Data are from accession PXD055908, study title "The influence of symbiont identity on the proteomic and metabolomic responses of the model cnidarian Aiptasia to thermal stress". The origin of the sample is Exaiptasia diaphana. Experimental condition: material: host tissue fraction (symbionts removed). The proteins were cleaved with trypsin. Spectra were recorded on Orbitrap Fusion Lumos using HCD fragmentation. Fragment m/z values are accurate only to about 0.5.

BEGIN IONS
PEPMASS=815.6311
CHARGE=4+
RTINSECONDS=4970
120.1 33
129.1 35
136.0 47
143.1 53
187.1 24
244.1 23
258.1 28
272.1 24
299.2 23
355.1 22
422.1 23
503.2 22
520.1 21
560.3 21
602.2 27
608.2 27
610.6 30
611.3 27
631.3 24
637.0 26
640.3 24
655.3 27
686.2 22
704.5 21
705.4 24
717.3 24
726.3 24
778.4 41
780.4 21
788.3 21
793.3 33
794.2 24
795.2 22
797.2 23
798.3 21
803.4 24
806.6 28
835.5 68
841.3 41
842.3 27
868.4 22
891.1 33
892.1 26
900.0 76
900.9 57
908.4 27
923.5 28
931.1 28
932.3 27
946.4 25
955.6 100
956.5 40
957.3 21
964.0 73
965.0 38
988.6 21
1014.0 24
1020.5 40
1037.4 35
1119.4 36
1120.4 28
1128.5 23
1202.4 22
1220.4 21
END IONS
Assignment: LK(+57.02)NLEADYDTLQENFEELEDGKADM(+15.99)QK
Confidence in the match: 0.25
Runners-up: LKNLE(+57.02)ADYDTLQENFEELEDGKADM(+15.99)QK (0.20); (+57.02)-LKNLEADYDTLQENFEELEDGKADM(+15.99)QK (0.15)
Same sequence; the site is what is uncertain.
Interpreted peaks (best match):
ion	m/z
immonium F	120.1
y1-18	129.1
immonium Y	136.0
y2-17	258.1
b2	299.2
y3	422.1
y4-17	520.1
b9^2	560.3
y5	608.2
y11^2	640.3
b5	655.3
b6	726.3
y13^2	778.4
y7	793.3
y14^2	835.5
b7	841.3
b7+i	842.3
y15^2	900.0
y8	908.4
y16^2	964.0
y17^2	1020.5
y9	1037.4
b9	1119.4
b9+i	1120.4
y19^2	1128.5
b10-18	1202.4
b10	1220.4